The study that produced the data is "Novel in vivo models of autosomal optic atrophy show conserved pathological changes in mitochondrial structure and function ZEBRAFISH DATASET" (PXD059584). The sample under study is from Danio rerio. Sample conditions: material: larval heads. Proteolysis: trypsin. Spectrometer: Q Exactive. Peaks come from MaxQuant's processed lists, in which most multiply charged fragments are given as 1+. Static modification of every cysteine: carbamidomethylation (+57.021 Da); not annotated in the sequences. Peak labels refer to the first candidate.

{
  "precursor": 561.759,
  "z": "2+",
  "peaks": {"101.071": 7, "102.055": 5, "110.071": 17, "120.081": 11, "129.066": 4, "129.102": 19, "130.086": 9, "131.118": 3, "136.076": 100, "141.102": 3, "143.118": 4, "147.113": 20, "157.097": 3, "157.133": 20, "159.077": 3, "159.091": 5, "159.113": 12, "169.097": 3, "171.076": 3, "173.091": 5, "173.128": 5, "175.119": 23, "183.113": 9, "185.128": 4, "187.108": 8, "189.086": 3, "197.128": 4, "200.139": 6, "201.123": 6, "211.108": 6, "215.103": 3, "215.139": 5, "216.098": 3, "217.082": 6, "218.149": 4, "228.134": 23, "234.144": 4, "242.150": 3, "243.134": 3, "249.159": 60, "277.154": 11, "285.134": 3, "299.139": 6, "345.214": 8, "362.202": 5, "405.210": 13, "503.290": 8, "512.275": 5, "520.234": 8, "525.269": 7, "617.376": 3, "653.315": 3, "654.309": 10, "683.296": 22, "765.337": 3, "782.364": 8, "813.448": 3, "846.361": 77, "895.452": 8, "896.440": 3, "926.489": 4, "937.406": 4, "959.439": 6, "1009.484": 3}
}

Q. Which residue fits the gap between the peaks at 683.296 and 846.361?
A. With a residue mass of 163.063, tyrosine (Y) matches the gap of 163.065.

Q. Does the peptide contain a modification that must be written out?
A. The answer is no.

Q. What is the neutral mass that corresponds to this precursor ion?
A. M = (m/z − 1.00728) × 2 = 1121.503 Da.

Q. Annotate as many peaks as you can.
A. 175.119 is y1 +R, 405.210 is y3 +TE, 520.234 is y4 +D, 683.296 is y5 +Y, 846.361 is y6 +Y, 959.439 is y7 +I, 277.154 is b2 +YI, 249.159 is a2, 189.086 is internal-DT-CO, 217.082 is internal-DT, 102.055 is immonium E, 136.076 is immonium Y

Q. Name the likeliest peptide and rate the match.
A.
1. YIYYDTER | 99%

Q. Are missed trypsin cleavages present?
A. Count: 0.